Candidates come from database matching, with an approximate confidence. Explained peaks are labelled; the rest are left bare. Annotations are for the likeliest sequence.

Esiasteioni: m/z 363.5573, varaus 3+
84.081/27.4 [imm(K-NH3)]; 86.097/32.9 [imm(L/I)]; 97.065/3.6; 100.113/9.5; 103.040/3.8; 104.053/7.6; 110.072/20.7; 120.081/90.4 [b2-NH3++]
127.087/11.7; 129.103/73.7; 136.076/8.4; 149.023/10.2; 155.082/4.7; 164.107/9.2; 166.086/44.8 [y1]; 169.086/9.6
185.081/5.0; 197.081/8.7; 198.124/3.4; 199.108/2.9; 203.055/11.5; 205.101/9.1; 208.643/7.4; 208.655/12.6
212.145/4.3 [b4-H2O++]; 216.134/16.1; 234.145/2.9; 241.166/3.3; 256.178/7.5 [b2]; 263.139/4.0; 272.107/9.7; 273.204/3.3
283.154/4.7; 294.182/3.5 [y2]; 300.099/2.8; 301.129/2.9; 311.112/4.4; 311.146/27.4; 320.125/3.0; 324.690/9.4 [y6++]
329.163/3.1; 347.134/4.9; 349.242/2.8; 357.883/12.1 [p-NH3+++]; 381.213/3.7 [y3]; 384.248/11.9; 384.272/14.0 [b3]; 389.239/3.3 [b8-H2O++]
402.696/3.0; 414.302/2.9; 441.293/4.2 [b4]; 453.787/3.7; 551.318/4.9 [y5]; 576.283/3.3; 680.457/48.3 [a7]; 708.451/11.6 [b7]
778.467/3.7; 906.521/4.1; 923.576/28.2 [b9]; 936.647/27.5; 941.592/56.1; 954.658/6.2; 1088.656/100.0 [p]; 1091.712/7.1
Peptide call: RVKGPGISKF
Certainty: confident
Error: -0.1 ppm
Intensity explained: 50%
Backbone bonds with an ion: 7 of 9
From protein: Ectonucleoside triphosphate diphosphohydrolase 1 (ENTPD1, P49961)
Location: 85-94
Precursor neutral mass: 1087.650 Da
Order taken from the database: R1-V2, G6-I7

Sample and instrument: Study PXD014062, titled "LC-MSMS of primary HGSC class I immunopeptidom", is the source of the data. The sample derives from Homo sapiens. Recorded for this sample: material: ovarian tumor tissue; clinical group: high-grade serous ovarian carcinoma; extract: MHC class I immunoprecipitated peptides (W6/32). Protease: none. Instrument of acquisition: Q Exactive HF.